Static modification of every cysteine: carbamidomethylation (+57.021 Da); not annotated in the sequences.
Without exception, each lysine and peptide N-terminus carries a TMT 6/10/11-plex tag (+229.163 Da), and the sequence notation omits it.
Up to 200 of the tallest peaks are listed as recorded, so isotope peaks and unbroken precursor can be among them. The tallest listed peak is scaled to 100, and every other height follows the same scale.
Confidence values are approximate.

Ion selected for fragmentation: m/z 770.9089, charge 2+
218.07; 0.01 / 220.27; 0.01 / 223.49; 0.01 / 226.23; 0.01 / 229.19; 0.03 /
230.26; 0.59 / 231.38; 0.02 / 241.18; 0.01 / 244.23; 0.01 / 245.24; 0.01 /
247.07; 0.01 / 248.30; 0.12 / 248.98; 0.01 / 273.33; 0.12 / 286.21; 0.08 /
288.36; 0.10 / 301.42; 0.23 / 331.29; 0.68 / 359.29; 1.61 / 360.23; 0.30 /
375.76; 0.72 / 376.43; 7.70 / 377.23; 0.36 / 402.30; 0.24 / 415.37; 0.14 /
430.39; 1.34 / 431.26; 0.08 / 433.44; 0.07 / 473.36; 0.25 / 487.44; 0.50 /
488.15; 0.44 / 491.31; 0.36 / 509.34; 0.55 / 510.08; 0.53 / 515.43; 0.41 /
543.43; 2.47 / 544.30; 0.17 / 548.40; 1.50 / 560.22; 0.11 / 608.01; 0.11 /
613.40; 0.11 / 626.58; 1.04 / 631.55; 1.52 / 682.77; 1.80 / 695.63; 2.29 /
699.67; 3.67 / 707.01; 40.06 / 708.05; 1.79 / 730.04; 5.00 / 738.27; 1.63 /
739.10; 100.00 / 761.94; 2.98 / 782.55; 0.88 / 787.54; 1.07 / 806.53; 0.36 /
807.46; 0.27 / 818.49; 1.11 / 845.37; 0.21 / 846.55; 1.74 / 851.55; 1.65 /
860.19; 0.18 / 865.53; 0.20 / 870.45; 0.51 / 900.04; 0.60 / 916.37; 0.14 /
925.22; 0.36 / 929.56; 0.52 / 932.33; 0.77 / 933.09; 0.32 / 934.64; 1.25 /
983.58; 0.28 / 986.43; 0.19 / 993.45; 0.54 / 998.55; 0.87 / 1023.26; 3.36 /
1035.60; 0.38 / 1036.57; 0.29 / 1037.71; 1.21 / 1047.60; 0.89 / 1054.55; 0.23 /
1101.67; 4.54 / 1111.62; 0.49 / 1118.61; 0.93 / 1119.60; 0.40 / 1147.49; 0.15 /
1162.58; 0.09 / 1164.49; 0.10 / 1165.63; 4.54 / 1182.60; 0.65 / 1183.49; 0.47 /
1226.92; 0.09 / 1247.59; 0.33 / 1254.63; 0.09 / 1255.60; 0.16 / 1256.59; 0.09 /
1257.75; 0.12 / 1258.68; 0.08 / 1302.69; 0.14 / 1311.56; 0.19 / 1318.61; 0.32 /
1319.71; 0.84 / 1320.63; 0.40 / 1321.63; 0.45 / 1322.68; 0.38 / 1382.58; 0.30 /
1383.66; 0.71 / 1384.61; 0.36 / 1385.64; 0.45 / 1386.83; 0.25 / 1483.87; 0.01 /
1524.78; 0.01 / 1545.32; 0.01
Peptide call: EALM(+15.99)GVM(+15.99)GDK, 90%
Share of listed intensity explained: 7%
Neutral mass: 1539.803 Da
Residues the ladder does not order: E1-L3, M4-V6, M7-D9
Peak identities: y1 (376.43) | y4 (695.63) | b3 (543.43) | parent-H2O 2+ (761.94) | y1 isotope (377.23) | b3 isotope (544.30)

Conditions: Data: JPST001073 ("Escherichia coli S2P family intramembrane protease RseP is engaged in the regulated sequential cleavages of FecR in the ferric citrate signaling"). In terms of species, the sample is from Escherichia coli. Conditions of this sample: strain: K-12 ΔrseA ΔrseP (KK377); material: cells; extract: membrane fraction; medium: L broth with 0.4% glucose, 1 mM IPTG, 1 mM cAMP; time: mid-log phase; method: TMT 6-plex, SPS-MS3, Orbitrap Fusion Lumos, CID ion trap MS2; tmt channels: RseP wild type and RseP(E23Q) mutant, 3 replicates each. Enzyme used for proteolysis: trypsin. Low-resolution MS/MS; allow 0.5 m/z on fragment masses.